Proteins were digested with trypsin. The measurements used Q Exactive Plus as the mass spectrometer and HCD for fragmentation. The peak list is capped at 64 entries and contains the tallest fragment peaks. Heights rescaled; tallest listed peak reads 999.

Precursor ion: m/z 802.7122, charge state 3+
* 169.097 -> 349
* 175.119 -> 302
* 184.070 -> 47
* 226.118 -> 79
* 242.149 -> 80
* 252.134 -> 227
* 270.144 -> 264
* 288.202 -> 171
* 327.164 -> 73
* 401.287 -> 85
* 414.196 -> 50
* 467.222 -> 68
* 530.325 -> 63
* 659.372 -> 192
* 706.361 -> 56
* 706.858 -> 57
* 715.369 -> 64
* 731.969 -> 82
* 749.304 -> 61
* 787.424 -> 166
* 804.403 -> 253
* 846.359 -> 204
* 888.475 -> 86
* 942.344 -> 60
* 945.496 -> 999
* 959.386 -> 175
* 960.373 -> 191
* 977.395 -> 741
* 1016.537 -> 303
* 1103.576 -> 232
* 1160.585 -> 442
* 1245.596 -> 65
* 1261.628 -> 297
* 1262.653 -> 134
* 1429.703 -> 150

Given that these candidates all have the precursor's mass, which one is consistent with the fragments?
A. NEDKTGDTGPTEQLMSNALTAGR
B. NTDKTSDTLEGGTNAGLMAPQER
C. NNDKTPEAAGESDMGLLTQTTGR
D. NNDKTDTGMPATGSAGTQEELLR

NNDKTDTGMPATGSAGTQEELLR, candidate D. Matches (b and y ions) = 1 for A, 1 for B, 2 for C and 16 for D.

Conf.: very high, 99%
Labelled peaks: 175.119 is y1 | 288.202 is y2 | 401.287 is y3 | 530.325 is y4 | 659.372 is y5 | 787.424 is y6 | 888.475 is y7 | 945.496 is y8 | 1016.537 is y9 | 1103.576 is y10 | 1160.585 is y11 | 1261.628 is y12 | 1429.703 is y14 | 715.369 is y14^2+ | 846.359 is b8 | 977.395 is b9 | 706.361 is y14-18^2+ | 706.858 is y14-17^2+ | 959.386 is b9-18 | 960.373 is b9-17 | 169.097 is int(PA) | 252.134 is int(PAT-18) | 270.144 is int(PAT) | 327.164 is int(PATG) | 414.196 is int(PATGS)